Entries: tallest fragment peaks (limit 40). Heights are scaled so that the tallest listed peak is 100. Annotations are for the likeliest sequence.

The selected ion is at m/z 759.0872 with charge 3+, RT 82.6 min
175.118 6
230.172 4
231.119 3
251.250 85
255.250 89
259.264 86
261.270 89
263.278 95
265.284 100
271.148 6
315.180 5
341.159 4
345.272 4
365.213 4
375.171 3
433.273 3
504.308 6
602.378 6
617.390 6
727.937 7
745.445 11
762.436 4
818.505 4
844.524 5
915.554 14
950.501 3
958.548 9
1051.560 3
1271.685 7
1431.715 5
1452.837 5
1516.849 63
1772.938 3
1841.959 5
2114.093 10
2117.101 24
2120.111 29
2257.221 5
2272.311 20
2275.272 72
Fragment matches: 175.118 -> y1 +R, 958.548 -> y5, 1271.685 -> y8 +PTD, 1431.715 -> y9 +C[Carbamidomethyl], 950.501 -> y14 2+, 433.273 -> b2 +[TMTpro]-AG, 504.308 -> b3 +A, 617.390 -> b4 +L, 745.445 -> b5 +Q, 844.524 -> b6 +V
Likeliest peptide: [TMTpro]-AGALQVC[Carbamidomethyl]PTDSYTK[TMTpro]R [probable, 90%]
Molecular formula: C86[13C]14H165N23[15N]4O30S; Error: +4.8 ppm; Intensity explained: 7%; Cleavages seen: 9 of 14; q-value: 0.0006; Order not fixed by the main ion series: P8-D10, S11-K14

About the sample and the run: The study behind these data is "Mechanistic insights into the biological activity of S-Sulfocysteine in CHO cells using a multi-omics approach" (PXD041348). The sample was obtained from Cricetulus griseus. The digesting enzyme was trypsin. Acquisition was done on timsTOF Pro.